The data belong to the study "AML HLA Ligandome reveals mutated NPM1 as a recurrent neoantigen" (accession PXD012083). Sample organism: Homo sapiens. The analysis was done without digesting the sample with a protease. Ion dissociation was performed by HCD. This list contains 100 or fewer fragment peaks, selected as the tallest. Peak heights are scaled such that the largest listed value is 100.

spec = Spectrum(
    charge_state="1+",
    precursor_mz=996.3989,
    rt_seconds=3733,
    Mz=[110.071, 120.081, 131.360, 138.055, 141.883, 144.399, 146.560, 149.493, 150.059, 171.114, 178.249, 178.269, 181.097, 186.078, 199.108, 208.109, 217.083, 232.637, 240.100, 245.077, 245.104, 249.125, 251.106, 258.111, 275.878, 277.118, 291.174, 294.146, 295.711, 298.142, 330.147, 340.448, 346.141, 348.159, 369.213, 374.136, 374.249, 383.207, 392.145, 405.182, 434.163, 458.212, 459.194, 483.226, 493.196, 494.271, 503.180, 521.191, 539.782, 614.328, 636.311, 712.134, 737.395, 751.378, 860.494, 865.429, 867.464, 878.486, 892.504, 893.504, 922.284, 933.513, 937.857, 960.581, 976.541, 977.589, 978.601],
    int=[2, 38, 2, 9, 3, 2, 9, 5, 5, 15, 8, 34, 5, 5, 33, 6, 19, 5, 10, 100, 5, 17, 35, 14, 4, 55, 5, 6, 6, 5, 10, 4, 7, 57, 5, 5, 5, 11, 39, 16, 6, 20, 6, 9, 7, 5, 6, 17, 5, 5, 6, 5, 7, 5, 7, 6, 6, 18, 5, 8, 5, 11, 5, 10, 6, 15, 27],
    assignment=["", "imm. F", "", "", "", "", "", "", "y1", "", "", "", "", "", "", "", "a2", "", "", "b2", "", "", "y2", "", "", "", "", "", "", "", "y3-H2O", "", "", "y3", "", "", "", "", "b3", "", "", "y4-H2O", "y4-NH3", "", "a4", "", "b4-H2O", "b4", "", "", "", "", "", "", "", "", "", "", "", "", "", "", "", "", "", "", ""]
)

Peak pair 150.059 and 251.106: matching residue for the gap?
The gap is 101.047, which matches threonine (T), residue mass 101.048.

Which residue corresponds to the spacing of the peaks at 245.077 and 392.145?
The gap comes to 147.068. The residue that fits is phenylalanine (F), residue mass 147.068.

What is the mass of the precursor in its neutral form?
Neutral mass: 995.392 Da; formula: (m/z − 1.00728) × 1.

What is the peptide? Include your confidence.
  DEFEQPTM, probability 99%